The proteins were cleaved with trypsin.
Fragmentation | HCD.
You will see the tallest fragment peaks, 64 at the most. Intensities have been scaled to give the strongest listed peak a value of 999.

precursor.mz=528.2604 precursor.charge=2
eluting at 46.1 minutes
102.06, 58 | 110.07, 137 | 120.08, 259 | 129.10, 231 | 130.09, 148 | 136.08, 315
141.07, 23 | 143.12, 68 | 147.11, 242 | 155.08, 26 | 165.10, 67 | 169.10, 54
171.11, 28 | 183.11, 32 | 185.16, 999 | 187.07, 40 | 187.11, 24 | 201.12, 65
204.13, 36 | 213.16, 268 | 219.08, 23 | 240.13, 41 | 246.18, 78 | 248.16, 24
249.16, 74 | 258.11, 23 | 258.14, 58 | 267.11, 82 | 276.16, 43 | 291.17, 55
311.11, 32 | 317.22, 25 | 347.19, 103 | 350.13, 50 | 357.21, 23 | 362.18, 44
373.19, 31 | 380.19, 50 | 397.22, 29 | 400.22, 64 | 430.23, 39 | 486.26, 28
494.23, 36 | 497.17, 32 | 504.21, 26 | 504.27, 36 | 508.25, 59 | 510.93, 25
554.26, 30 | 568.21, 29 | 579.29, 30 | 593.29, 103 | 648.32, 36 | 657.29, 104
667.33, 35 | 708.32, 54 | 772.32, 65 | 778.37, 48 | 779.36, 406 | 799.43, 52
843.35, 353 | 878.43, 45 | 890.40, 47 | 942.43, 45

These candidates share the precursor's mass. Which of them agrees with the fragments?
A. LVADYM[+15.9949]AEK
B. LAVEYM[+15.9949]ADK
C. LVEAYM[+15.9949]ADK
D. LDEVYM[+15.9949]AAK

The peptide is LVADYM[+15.9949]AEK (A). Match counts for b and y ions: 9 for A, 3 for B, 4 for C and 2 for D.

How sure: 0.99
Matched peaks:
mz,ion
102.06,imm(E)
129.10,y1-H2O
130.09,y1-NH3
136.08,imm(Y)
143.12,int. VA-CO
147.11,y1
171.11,int. VA
185.16,a2
187.07,int. AD
213.16,b2
219.08,int. M[+15.9949]A
258.14,y2-H2O
276.16,y2
311.11,int. YM[+15.9949]
347.19,y3
350.13,int. ADY
430.23,y4-CH4SO
494.23,y4
497.17,int. ADYM[+15.9949]
593.29,y5-CH4SO
657.29,y5
708.32,y6-CH4SO
772.32,y6
779.36,y7-CH4SO
843.35,y7
878.43,y8-CH4SO
942.43,y8